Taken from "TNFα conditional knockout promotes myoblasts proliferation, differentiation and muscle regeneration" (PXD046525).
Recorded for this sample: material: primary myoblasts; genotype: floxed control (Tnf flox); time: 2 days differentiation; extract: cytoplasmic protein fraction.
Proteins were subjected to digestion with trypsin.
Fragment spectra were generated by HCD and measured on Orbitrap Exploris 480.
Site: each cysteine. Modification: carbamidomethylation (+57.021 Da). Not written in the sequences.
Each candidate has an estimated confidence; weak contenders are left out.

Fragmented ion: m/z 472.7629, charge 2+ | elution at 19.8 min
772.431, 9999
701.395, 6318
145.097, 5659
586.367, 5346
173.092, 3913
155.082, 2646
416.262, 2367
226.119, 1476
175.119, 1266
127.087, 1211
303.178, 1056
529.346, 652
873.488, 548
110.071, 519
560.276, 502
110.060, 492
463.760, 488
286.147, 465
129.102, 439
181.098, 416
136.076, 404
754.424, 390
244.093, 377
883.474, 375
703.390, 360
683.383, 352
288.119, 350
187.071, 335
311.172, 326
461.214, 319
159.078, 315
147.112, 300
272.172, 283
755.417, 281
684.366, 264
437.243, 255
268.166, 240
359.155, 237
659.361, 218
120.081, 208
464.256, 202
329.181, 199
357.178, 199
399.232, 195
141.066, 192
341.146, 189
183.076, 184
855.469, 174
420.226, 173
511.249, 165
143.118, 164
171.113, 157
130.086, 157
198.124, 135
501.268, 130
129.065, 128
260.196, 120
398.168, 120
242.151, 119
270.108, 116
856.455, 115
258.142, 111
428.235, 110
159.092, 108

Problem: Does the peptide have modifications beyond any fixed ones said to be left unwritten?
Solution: Nope.

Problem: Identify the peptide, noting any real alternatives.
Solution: ATADGLIQR, 0.99

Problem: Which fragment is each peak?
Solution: 175.119 = y1; 303.178 = y2; 416.262 = y3; 529.346 = y4; 586.367 = y5; 701.395 = y6; 772.431 = y7; 437.243 = y8^2; 173.092 = b2; 359.155 = b4; 399.232 = y3-NH3; 683.383 = y6-H2O; 684.366 = y6-NH3; 754.424 = y7-H2O; 855.469 = y8-H2O; 856.455 = y8-NH3; 428.235 = y8-H2O^2; 155.082 = b2-H2O; 226.119 = b3-H2O; 341.146 = b4-H2O; 398.168 = b5-H2O; 511.249 = b6-H2O; 145.097 = a2; 463.760 = precursor-H2O^2; 143.118 = int. GL-CO; 159.078 = int. AD-CO; 171.113 = int. GL; 187.071 = int. AD; 242.151 = int. IQ; 244.093 = int. ADG; 270.108 = int. TAD-H2O; 288.119 = int. TAD; 357.178 = int. ADGL

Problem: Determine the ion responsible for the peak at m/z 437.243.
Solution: The m/z 437.243 peak is y8^2, meaning the last 8 residues (TADGLIQR), charge 2+.

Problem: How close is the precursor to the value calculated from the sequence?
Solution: With a calculated m/z of 472.7616, the error comes to +2.7 ppm.